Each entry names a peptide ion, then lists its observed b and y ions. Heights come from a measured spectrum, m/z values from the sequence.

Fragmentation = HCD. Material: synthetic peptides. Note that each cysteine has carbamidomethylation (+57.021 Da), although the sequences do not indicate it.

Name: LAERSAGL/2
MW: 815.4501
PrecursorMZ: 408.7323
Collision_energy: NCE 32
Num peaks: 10
132.102 11 y1+
185.128 8 b2+
189.123 8 y2+
470.272 3 b4+
503.294 11 y5+
557.304 4 b5+
628.341 6 b6+
632.336 56 y6+
685.363 18 b7+
703.373 100 y7+

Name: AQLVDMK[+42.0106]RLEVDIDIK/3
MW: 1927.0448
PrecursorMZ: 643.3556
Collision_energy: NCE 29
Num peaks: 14
147.113 11 y1+
200.103 47 b2+
260.197 28 y2+
313.187 13 b3+
375.224 4 y3+
488.308 9 y4+
550.819 2 y9++
603.335 3 y5+
635.872 2 y10++
701.392 13 y11++
702.403 4 y6+
758.906 46 y12++
808.440 60 y13++
864.982 100 y14++

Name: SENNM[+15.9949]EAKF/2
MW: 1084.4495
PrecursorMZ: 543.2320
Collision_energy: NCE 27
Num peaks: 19
166.086 29 y1+
217.082 64 b2+
294.181 45 y2+
331.125 6 b3+
365.218 16 y3+
378.173 2 y6++
435.195 17 y7++
445.168 3 b4+
460.693 4 b8++
494.261 11 y4+
499.716 5 y8++
592.203 8 b5+
641.296 11 y5+
721.246 8 b6+
755.339 24 y6+
792.283 19 b7+
869.382 100 y7+
920.378 6 b8+
998.425 3 y8+

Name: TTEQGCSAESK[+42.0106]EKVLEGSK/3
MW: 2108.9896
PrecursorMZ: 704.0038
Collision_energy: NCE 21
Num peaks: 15
203.103 24 b2+
291.166 2 y3+
332.145 6 b3+
460.204 9 b4+
517.225 3 b5+
573.822 7 y10++
638.343 5 y11++
673.862 8 y12++
717.378 26 y13++
797.393 20 y14++
825.904 97 y15++
889.933 63 y16++
954.454 100 y17++
982.449 1 b18++
1004.978 6 y18++

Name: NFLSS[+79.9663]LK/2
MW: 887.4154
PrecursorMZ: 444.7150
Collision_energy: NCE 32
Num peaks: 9
147.113 100 y1+
260.197 94 y2+
262.119 48 b2+
314.159 12 y5++
375.203 19 b3+
427.195 25 y3+
514.227 56 y4+
627.311 76 y5+
774.380 11 y6+